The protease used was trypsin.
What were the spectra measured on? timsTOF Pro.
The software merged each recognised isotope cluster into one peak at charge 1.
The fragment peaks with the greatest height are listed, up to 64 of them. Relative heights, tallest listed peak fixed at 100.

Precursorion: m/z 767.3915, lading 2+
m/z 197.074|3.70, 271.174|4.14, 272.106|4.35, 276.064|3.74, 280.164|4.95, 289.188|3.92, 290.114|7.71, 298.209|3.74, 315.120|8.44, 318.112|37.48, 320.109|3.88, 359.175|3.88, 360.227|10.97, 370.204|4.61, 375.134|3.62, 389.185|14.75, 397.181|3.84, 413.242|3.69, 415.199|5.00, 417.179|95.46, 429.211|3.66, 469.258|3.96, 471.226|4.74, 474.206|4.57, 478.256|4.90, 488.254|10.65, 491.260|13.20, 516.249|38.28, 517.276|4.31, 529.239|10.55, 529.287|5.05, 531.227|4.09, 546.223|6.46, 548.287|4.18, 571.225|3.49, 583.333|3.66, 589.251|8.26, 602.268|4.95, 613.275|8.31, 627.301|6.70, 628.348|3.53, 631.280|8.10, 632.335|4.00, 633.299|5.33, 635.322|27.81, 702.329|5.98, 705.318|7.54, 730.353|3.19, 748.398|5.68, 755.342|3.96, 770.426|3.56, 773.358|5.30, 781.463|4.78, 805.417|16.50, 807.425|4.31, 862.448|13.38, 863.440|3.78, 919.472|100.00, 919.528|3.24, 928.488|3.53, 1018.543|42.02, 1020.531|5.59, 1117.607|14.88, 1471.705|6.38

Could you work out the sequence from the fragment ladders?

Charge 2+ and m/z 767.3915 put the neutral mass of the precursor at 1532.768 Da.

y ions in order from the C-terminus, measured from water plus a proton (19.018):
y ion 289.188: +270.170 = a gap that this step does not resolve
y ion 360.227: +71.039 = A
y ion 491.260: +131.033 = M
y ion 548.287: +57.027 = G
y ion 635.322: +87.035 = S
y ion 748.398: +113.076 = L/I
y ion 805.417: +57.019 = G
y ion 862.448: +57.031 = G
y ion 919.472: +57.024 = G
y ion 1018.543: +99.071 = V
y ion 1117.607: +99.064 = V
From the last y ion to the whole peptide (MH+): 416.17 = a gap that this step does not resolve

b fragments, read from the N-terminus, starting with one proton (1.007):
b ion 318.112: +317.105 = a gap that could be M + W
b ion 417.179: +99.067 = V
b ion 516.249: +99.070 = V

These singly charged ions give only part of the sequence: [gap 317.105]VVVGGGLSGMA[gap 270.170]. Leu and Ile weigh the same, so both are written L.

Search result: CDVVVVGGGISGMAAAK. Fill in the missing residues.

317.105: CDV, 317.105 by calculation
270.170: AAK, 270.169 by calculation
The peptide's calculated mass is 1532.769 Da.

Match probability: 99%
Fragment assignments:
- 289.188: y3
- 360.227: y4
- 491.260: y5
- 548.287: y6
- 635.322: y7
- 748.398: y8
- 805.417: y9
- 862.448: y10
- 919.472: y11
- 1018.543: y12
- 1117.607: y13
- 318.112: b3
- 417.179: b4
- 516.249: b5
- 290.114: a3
- 389.185: a4
- 488.254: a5
- 413.242: DVVV internal